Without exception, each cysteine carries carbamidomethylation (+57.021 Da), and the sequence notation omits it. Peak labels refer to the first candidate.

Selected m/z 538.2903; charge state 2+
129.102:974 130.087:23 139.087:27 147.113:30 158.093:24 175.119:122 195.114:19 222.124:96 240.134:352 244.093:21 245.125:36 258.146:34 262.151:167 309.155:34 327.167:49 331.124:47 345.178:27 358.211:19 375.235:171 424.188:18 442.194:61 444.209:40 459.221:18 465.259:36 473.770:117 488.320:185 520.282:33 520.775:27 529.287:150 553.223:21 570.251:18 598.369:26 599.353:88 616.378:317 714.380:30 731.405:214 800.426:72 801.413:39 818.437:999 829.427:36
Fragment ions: 175.119 is y1 +R, 262.151 is y2 +S, 375.235 is y3 +L, 488.320 is y4 +L, 616.378 is y5 +Q, 731.405 is y6 +D, 818.437 is y7 +S, 473.770 is y8^2 +K, 258.146 is b2 +EK, 345.178 is b3 +S, 158.093 is y1-17, 245.125 is y2-17, 358.211 is y3-17, 598.369 is y5-18, 599.353 is y5-17, 714.380 is y6-17, 800.426 is y7-18, 801.413 is y7-17, 465.259 is y8-17^2, 240.134 is b2-18, 327.167 is b3-18, 442.194 is b4-18, 570.251 is b5-18, 529.287 is prec-18^2, 244.093 is internal-DQ, 331.124 is internal-SDQ, 444.209 is internal-SDQL, 459.221 is internal-KSDQ
Candidate: EKSDQLLSR
Probability: 99%
Mods: none; Calculated mass: 1074.5669 Da; Precursor error: -0.8 ppm; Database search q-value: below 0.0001; Protein: Laminin subunit gamma-2 (LAMC2, Q13753); Residues: 918-926; Precursor neutral mass: 1074.566 Da; Order not shown by the fragments: none

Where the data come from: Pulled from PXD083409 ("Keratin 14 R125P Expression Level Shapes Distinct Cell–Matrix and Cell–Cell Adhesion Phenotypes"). In terms of species, the sample is from Homo sapiens. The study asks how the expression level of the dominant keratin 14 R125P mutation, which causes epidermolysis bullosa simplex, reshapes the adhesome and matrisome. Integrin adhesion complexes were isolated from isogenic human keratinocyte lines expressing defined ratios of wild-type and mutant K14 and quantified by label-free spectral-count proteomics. Digestion: trypsin. Spectra from Q Exactive HF.